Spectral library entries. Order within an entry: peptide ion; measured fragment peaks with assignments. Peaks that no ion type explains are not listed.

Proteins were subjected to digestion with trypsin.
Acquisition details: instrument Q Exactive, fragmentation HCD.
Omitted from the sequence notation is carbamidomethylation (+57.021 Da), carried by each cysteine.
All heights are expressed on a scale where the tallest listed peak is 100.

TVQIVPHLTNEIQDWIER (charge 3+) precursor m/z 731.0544
101.07 / 24 "imm. Q", 110.07 / 13 "imm. H", 159.09 / 8 "imm. W"
173.13 / 100 "a2", 175.12 / 13 "y1", 183.11 / 3 "b2-18"
185.16 / 4 "internal-IV-28", 197.13 / 5 "internal-VP", 200.14 / 15 "internal-VQ-28"
201.12 / 24 "b2", 207.12 / 5 "internal-PH-28", 213.16 / 3 "internal-IV"
214.15 / 10 "internal-QI-28", 223.15 / 4 "internal-HL-28", 228.13 / 10 "internal-VQ"
235.12 / 26 "internal-PH", 242.15 / 10 "internal-QI", 251.15 / 5 "internal-HL"
304.16 / 4 "y2", 329.18 / 10 "b3", 341.22 / 4 "internal-VQI"
348.20 / 4 "internal-PHL", 417.24 / 4 "y3", 603.32 / 16 "y4"
718.35 / 9 "y5", 777.39 / 4 "y12^2+", 825.91 / 13 "y13^2+"
846.40 / 12 "y6", 959.49 / 4 "y7", 987.51 / 5 "y16-17^2+"
1202.57 / 4 "y9", 1303.62 / 9 "y10", 1416.70 / 6 "y11"
Probability correct: 0.99

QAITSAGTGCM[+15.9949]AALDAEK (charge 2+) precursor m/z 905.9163
101.07 / 14 "a1", 129.10 / 23 "y1-18", 130.09 / 18 "y1-17"
147.11 / 33 "y1", 159.08 / 13 "internal-SA", 172.11 / 56 "a2"
182.09 / 62 "b2-18", 183.08 / 11 "b2-17", 200.10 / 100 "b2"
215.14 / 20 "internal-IT", 258.14 / 13 "y2-18", 268.16 / 22 "internal-AIT-18"
276.15 / 18 "y2", 286.18 / 13 "internal-AIT", 295.18 / 29 "b3-18"
296.16 / 29 "b3-17", 313.19 / 79 "b3", 347.19 / 29 "y3"
396.22 / 12 "b4-18", 397.21 / 30 "b4-17", 462.22 / 38 "y4"
557.29 / 8 "y5-18", 575.30 / 22 "y5", 611.26 / 13 "y12-18^2+"
646.33 / 14 "y6", 896.90 / 12 "prec-18^2+", 1081.45 / 17 "y10"
1175.54 / 20 "y12-64", 1239.51 / 11 "y12", 1397.58 / 16 "y14"
1434.64 / 12 "y15-64", 1498.66 / 11 "y15"
Probability correct: 0.99

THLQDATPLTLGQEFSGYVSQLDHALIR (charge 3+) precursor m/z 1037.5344
110.07 / 21 "imm. H", 120.08 / 22 "imm. F", 136.08 / 17 "imm. Y"
175.12 / 33 "y1", 183.15 / 10 "internal-PL-28", 186.09 / 9 "internal-GQ"
187.14 / 8 "internal-LT-28", 211.14 / 10 "internal-PL", 215.14 / 9 "internal-LT"
239.11 / 100 "b2", 242.15 / 7 "internal-LQ", 258.11 / 8 "internal-QE"
288.20 / 10 "y2", 294.18 / 15 "internal-TPL-18", 312.19 / 8 "internal-TPL"
315.13 / 13 "internal-QDA", 334.19 / 6 "b3-18", 352.20 / 46 "b3"
401.28 / 9 "y3", 472.32 / 12 "y4", 480.25 / 8 "b4"
526.79 / 11 "y9^2+", 576.33 / 6 "y10^2+", 595.28 / 15 "b5"
609.38 / 32 "y5", 648.30 / 6 "b6-18", 666.31 / 15 "b6"
724.40 / 15 "y6", 749.35 / 12 "b7-18", 753.38 / 7 "b14^2+"
767.37 / 26 "b7", 837.48 / 7 "y7", 960.48 / 7 "y17^2+"
1052.58 / 36 "y9", 1060.53 / 10 "b10-18", 1151.64 / 14 "y10"
1172.60 / 12 "y21^2+", 1371.68 / 12 "y25-17^2+", 1458.75 / 14 "y13"
Probability correct: 0.99